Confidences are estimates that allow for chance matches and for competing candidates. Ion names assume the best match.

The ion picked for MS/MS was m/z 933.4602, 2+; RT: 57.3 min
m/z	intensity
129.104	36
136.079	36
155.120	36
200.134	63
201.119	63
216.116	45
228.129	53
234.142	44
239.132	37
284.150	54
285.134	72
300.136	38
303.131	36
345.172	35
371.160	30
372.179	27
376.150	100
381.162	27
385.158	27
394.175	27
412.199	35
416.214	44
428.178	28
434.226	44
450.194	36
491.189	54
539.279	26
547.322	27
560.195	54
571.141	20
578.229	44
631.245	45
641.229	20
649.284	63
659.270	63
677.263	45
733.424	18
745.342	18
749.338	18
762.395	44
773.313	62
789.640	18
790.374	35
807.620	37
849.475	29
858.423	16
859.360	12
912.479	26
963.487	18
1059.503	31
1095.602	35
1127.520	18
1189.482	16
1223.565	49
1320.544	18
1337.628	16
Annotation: 234.142 [y2 +SK], 434.226 [y4 +AE], 733.424 [y7 +SVI], 1223.565 [y11], 1337.628 [y12 +N], 416.214 [b4], 129.104 [y1-H2O], 345.172 [y3-H2O]
Sequence: ISTNINPYDDSVIAESK
Confidence: fairly confident, 90%
Mods: none
Theoretical neutral mass: 1864.9054 Da
Explained intensity: 14%
Stretches of unproven order: I1-N4, P7-D10, S11-I13, A14-E15, S16-K17

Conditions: Sample source (organism): Corynebacterium glutamicum ATCC 13032. Experimental condition: strain: ATCC 13032; genotype: wild type; material: cells; medium: glucose minimal medium; time: late exponential phase; treatment: regular iron; dose: 36 µM iron. Proteins were cut into peptides with trypsin. Measured on TripleTOF 6600.